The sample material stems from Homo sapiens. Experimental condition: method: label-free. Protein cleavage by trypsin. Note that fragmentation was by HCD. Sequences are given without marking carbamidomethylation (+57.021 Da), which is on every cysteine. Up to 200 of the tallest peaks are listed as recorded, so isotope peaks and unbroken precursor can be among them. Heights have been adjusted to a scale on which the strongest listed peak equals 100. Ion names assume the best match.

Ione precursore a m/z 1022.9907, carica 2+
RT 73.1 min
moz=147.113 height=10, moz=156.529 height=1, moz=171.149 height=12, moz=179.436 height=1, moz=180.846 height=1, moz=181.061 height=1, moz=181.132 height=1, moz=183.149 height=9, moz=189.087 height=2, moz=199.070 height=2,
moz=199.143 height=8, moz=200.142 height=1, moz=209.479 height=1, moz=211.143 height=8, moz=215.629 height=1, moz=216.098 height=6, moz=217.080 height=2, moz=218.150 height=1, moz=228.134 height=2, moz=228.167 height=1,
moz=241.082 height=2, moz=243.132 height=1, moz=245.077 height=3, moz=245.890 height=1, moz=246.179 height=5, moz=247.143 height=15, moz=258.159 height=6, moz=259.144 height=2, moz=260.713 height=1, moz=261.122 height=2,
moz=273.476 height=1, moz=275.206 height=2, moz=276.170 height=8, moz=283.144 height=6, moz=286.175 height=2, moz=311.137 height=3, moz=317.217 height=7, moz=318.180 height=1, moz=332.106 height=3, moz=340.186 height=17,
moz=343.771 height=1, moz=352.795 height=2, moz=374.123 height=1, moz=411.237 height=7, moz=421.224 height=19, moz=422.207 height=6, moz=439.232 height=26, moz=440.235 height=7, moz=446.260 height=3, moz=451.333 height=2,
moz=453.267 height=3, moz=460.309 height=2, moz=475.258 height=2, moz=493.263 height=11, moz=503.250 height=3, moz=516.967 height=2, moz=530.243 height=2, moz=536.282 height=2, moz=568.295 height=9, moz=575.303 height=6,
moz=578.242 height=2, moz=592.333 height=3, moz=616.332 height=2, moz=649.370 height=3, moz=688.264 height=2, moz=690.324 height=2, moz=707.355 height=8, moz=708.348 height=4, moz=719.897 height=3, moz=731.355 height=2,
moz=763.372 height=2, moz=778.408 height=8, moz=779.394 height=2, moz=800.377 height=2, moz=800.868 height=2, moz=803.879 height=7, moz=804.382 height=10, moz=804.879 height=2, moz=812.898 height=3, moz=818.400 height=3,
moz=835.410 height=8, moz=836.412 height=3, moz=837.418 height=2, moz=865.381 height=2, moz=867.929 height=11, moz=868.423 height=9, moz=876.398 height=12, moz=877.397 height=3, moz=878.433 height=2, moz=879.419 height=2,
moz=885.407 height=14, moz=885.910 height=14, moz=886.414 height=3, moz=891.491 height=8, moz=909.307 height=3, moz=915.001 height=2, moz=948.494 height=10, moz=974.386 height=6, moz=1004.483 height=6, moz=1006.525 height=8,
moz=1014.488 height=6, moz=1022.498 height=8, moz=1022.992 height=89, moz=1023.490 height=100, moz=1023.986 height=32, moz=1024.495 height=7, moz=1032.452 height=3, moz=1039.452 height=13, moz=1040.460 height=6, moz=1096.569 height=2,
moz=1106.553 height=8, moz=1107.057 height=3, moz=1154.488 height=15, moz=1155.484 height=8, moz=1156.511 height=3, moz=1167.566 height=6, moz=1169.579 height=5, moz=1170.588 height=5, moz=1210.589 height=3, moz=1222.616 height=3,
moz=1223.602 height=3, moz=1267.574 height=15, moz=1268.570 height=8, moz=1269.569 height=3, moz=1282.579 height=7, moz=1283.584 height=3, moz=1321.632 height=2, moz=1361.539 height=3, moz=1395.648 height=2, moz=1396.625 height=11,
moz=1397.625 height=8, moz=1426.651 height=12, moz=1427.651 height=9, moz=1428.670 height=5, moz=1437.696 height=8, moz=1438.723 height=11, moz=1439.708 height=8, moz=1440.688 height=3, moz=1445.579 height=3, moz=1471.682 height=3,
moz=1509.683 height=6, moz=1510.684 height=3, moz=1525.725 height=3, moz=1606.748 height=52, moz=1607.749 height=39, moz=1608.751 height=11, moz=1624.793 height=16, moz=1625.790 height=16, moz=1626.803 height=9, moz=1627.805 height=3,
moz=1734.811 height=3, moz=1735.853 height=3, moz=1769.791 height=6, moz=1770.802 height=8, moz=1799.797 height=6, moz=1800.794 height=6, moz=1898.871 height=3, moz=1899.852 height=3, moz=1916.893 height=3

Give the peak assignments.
{"147.113": "y1", "246.179": "y2", "317.217": "y3", "446.260": "y4", "575.303": "y5", "690.324": "y6", "876.398": "y8", "1039.452": "y9", "1154.488": "y10", "1267.574": "y11", "1396.625": "y12", "1509.683": "y13", "1606.748": "y14", "803.879": "y14²⁺", "1769.791": "y15", "885.407": "y15²⁺", "1916.893": "y16", "276.170": "b2", "439.232": "b3", "536.282": "b4", "649.370": "b5", "778.408": "b6", "891.491": "b7", "1006.525": "b8", "1169.579": "b9", "800.377": "b13²⁺", "1799.797": "b15", "1898.871": "b16", "258.159": "b2-H2O", "259.144": "b2-NH3", "421.224": "b3-H2O", "422.207": "b3-NH3", "411.237": "a3", "1014.488": "precursor-NH3²⁺", "1022.992": "precursor²⁺", "183.149": "internal PL-CO", "211.143": "internal PL", "217.080": "internal Q[+0.9840]D-CO", "243.132": "internal LE", "245.077": "internal Q[+0.9840]D", "261.122": "internal YP", "283.144": "internal FY-CO", "311.137": "internal FY", "340.186": "internal PLE", "453.267": "internal PLEI", "503.250": "internal YPLE", "568.295": "internal PLEID", "731.355": "internal PLEIDY", "440.235": "b3 M+1", "804.382": "y14²⁺ M+1", "804.879": "y14²⁺ M+2", "877.397": "y8 M+1", "885.910": "y15²⁺ M+1", "886.414": "y15²⁺ M+2", "1023.490": "precursor²⁺ M+1", "1023.986": "precursor²⁺ M+2", "1024.495": "precursor²⁺ M+3", "1040.460": "y9 M+1", "1155.484": "y10 M+1", "1170.588": "b9 M+1", "1268.570": "y11 M+1", "1269.569": "y11 M+2", "1397.625": "y12 M+1", "1510.684": "y13 M+1", "1607.749": "y14 M+1", "1608.751": "y14 M+2", "1770.802": "y15 M+1", "1800.794": "b15 M+1"}

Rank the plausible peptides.
KFYPLEIDYGQ[+0.9840]DEEAVK
How sure: 99%

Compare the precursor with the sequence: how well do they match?
Computed m/z 1022.9911, giving -0.4 ppm error.